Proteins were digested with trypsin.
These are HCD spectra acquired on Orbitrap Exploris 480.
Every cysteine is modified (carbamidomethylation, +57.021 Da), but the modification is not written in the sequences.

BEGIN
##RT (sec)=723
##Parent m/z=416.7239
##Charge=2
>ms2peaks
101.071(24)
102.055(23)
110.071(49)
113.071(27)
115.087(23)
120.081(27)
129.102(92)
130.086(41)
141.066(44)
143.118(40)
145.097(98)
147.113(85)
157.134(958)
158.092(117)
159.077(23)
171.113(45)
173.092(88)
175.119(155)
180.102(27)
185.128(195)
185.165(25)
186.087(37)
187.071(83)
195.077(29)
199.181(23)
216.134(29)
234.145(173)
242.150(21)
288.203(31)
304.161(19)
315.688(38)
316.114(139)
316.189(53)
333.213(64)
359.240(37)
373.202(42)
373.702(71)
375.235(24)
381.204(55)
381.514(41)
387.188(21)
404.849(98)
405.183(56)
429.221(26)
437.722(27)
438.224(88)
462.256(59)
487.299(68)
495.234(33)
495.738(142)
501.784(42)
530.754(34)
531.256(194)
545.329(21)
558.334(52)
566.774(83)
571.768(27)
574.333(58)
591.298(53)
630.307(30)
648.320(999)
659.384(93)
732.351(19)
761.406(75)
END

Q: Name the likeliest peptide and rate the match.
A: ALGEEVSK 0.99

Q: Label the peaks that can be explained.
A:
102.055 immonium E
129.102 y1-H2O
130.086 y1-NH3
143.118 LG-CO internal
147.113 y1
157.134 a2
159.077 GE-CO internal
171.113 LG internal
185.128 b2
187.071 GE internal
216.134 y2-H2O
234.145 y2
242.150 b3
316.114 GEE internal
316.189 y3-NH3
333.213 y3
381.204 y7 2+
462.256 y4
591.298 y5
630.307 y6-H2O
648.320 y6
761.406 y7

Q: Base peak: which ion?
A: It is y6 at m/z 648.320: the last 6 residues (GEEVSK), charge 1+.